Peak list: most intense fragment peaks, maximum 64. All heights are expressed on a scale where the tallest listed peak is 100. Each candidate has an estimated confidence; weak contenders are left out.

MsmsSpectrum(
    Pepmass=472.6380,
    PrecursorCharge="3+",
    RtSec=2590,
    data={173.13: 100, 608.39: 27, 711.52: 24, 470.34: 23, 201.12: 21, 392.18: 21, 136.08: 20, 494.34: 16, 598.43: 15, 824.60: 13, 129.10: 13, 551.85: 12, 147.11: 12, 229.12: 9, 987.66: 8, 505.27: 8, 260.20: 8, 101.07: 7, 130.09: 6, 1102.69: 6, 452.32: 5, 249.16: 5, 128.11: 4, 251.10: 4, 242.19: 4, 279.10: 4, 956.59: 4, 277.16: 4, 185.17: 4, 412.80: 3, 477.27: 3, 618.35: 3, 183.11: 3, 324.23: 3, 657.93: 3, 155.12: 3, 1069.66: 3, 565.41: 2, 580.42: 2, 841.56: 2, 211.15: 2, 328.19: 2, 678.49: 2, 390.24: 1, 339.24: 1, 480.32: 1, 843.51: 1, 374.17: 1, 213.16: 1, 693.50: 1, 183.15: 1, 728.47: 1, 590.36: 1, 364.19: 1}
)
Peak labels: 147.11 = y1+; 260.20 = y2+; 470.34 = y4+; 598.43 = y5+; 711.52 = y6+; 824.60 = y7+; 412.80 = y7++; 987.66 = y8+; 494.34 = y8++; 1102.69 = y9+; 551.85 = y9++; 608.39 = y10++; 657.93 = y11++; 201.12 = b2+; 129.10 = y1-H2O+; 130.09 = y1-NH3+; 242.19 = y2-H2O+; 452.32 = y4-H2O+; 183.11 = b2-H2O+; 173.13 = a2+; 183.15 = internal PI-CO; 185.17 = internal VL-CO; 211.15 = internal PI; 213.16 = internal VL; 229.12 = internal LD; 249.16 = internal YL-CO; 251.10 = internal DY-CO; 277.16 = internal YL; 279.10 = internal DY; 324.23 = internal PIL; 328.19 = internal VLD; 339.24 = internal LKP; 390.24 = internal YLL; 392.18 = internal LDY; 505.27 = internal LDYL; 136.08 = Y immonium
Putative IDs:
* TVLDYLLKPILK, 99%
Theoretical neutral mass: 1414.8799 Da
Cleavages seen: 10 of 11
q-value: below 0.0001
From protein: Type I secretion membrane fusion protein, HlyD family (DVU_1018, Q72DB1)
Organism: Nitratidesulfovibrio vulgaris
Stretches of unproven order: P9-I10

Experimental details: Organisms in this study: Nitratidesulfovibrio vulgaris str. Hildenborough and Methanococcus maripaludis S2. Recorded for this sample: material: whole cells; medium: CCMA medium, anaerobic, 37 °C; time: stationary phase. enzyme=trypsin. Spectra were acquired by HCD fragmentation; the instrument was Orbitrap Exploris 480.